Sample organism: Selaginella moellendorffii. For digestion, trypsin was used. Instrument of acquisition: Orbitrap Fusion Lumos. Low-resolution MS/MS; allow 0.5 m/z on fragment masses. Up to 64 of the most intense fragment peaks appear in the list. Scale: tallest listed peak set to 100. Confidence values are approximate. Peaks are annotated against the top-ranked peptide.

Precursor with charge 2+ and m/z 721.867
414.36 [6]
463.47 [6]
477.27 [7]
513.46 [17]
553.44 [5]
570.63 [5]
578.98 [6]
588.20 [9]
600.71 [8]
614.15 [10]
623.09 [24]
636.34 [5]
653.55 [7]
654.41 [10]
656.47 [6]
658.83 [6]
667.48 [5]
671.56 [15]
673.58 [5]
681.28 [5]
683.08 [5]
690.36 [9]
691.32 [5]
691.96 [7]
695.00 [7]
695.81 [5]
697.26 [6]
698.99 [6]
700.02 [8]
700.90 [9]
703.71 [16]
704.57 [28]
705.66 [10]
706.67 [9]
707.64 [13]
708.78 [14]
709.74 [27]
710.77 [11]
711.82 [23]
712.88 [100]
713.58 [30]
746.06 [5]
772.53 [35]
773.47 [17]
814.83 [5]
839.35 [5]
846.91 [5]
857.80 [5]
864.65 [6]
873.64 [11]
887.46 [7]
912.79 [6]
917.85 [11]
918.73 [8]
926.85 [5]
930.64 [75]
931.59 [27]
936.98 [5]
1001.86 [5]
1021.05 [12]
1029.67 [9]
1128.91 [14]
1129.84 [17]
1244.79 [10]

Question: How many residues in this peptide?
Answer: Residue count: 13.

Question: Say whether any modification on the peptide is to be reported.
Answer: No.

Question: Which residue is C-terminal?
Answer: Arginine (R).

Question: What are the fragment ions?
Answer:
- 772.53: y6+
- 873.64: y7+
- 930.64: y8+
- 1029.67: y9+
- 1244.79: y11+
- 623.09: y11++
- 414.36: b4+
- 513.46: b5+
- 570.63: b6+
- 671.56: b7+
- 614.15: y11-H2O++
- 553.44: b6-NH3+
- 653.55: b7-H2O+
- 654.41: b7-NH3+
- 712.88: precursor-H2O++
- 773.47: y6+ isotope

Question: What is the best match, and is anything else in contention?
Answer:
1) VVTNVGTPYSSYR: 99%

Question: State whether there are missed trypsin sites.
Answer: The peptide contains none.

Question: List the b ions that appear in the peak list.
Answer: b4, b5, b6 and b7.

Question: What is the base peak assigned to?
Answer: Ion: precursor-H2O++. m/z: 712.88. Corresponds to the whole peptide after loss of water.

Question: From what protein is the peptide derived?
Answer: Peptidase S8/S53 domain-containing protein (SELMODRAFT_424020, D8SNJ3), residues 647 to 659 (shared; other genes: 3).